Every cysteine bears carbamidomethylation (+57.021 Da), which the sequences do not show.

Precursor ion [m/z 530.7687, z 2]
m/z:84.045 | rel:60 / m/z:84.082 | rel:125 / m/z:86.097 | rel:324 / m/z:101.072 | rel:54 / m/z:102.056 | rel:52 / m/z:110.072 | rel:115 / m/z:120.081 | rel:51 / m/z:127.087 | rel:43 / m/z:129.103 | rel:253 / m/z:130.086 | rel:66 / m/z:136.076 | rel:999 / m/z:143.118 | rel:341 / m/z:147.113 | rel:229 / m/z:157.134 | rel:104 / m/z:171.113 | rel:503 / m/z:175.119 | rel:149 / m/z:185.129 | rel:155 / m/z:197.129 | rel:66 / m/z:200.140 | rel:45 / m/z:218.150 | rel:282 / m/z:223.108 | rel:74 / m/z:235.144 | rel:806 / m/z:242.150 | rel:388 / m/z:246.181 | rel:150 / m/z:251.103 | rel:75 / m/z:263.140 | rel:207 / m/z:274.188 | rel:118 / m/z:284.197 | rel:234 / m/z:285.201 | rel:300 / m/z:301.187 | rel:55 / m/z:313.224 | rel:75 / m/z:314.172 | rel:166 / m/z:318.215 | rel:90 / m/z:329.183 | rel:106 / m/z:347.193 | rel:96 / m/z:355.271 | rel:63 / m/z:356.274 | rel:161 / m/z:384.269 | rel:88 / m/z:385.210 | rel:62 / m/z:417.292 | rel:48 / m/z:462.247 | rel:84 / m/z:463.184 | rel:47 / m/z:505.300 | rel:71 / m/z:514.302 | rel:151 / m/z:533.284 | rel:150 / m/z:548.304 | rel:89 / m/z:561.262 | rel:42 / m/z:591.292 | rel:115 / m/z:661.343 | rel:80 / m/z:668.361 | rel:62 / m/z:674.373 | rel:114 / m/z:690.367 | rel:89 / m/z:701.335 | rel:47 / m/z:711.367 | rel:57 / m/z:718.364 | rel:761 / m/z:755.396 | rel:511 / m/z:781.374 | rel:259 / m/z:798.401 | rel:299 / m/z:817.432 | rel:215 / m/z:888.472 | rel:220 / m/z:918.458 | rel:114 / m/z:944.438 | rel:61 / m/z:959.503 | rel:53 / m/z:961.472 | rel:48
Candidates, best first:
#1 VYSYTEK[Carbamyl]K, 90%
Mods: carbamylation on K7
Calculated mass: 1059.5237 Da
Explained intensity: 34%
Backbone bonds with an ion: 6 of 7
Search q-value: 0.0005
Order not fixed by the main ion series: T5-E6
Identified fragments:
imm E-H2O: 84.045
imm K-NH3: 84.082
imm E: 102.056
y1-H2O: 129.103
y1-NH3: 130.086
imm Y: 136.076
y1: 147.113
a2: 235.144
b2: 263.140
y2-NH3: 301.187
y2: 318.215
y4: 548.304
y5: 711.367
y6-NH3: 781.374
y6: 798.401
y7-NH3: 944.438
y7: 961.472

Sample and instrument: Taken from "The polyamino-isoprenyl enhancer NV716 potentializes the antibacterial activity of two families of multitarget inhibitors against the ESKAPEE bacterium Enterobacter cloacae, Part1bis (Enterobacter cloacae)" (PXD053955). The sample is from Enterobacter cloacae. Sample conditions: strain: ATCC 23355; material: cell lysate; extract: streptavidin enrichment of click-labelled proteins. Protease used: trypsin. Which instrument? Q Exactive Plus. Fragment peaks have been charge-reduced to 1+ wherever their charge could be determined.